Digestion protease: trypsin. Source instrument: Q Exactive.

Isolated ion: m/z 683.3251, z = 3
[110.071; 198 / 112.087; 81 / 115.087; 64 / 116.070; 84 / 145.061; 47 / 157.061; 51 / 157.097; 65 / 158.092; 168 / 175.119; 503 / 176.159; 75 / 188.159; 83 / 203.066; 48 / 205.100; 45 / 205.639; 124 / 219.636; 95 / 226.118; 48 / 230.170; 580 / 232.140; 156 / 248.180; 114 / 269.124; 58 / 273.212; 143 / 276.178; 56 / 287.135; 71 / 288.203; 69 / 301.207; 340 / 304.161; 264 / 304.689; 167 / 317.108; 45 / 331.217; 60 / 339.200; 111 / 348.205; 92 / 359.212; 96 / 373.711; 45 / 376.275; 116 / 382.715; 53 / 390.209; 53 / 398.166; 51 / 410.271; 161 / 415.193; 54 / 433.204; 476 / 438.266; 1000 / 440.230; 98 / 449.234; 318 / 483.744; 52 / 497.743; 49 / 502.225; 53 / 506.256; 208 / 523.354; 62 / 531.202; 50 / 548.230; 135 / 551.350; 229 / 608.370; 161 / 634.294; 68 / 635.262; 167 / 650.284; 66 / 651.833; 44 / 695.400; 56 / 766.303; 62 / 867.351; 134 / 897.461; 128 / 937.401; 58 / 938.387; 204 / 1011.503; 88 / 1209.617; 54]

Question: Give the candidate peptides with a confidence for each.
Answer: [TMT6plex]-AHLGSSDNVATMSN[Deamidated]EER
Reliability: 0.99

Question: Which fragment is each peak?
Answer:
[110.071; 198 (immonium H) / 112.087; 81 (immonium R-NH3) / 115.087; 64 (unassigned) / 116.070; 84 (unassigned) / 145.061; 47 (internal GS) / 157.061; 51 (unassigned) / 157.097; 65 (unassigned) / 158.092; 168 (y(1)-NH3) / 175.119; 503 (y(1)) / 176.159; 75 (unassigned) / 188.159; 83 (unassigned) / 203.066; 48 (internal SD) / 205.100; 45 (unassigned) / 205.639; 124 (unassigned) / 219.636; 95 (b(2)++) / 226.118; 48 (unassigned) / 230.170; 580 (cleaved tag) / 232.140; 156 (unassigned) / 248.180; 114 (unassigned) / 269.124; 58 (unassigned) / 273.212; 143 (a(1)) / 276.178; 56 (b(3)++) / 287.135; 71 (y(2)-NH3) / 288.203; 69 (unassigned) / 301.207; 340 (b(1)) / 304.161; 264 (y(2)) / 304.689; 167 (b(4)++) / 317.108; 45 (internal SDN) / 331.217; 60 (unassigned) / 339.200; 111 (b(5)-H2O++) / 348.205; 92 (b(5)++) / 359.212; 96 (unassigned) / 373.711; 45 (unassigned) / 376.275; 116 (unassigned) / 382.715; 53 (b(6)-H2O++) / 390.209; 53 (unassigned) / 398.166; 51 (unassigned) / 410.271; 161 (a(2)) / 415.193; 54 (y(3)-H2O) / 433.204; 476 (y(3)) / 438.266; 1000 (b(2)) / 440.230; 98 (b(7)-H2O++) / 449.234; 318 (b(7)++) / 483.744; 52 (unassigned) / 497.743; 49 (b(8)-NH3++) / 502.225; 53 (unassigned) / 506.256; 208 (b(8)++) / 523.354; 62 (a(3)) / 531.202; 50 (y(4)-NH3) / 548.230; 135 (y(4)) / 551.350; 229 (b(3)) / 608.370; 161 (b(4)) / 634.294; 68 (unassigned) / 635.262; 167 (y(5)) / 650.284; 66 (unassigned) / 651.833; 44 (unassigned) / 695.400; 56 (b(5)) / 766.303; 62 (y(6)) / 867.351; 134 (y(7)) / 897.461; 128 (b(7)) / 937.401; 58 (unassigned) / 938.387; 204 (y(8)) / 1011.503; 88 (b(8)) / 1209.617; 54 (unassigned)]

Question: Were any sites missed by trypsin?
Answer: Zero.

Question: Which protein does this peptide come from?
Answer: Soluble lamin-associated protein of 75 kDa (FAM169A, Q9Y6X4), residues 522 to 538.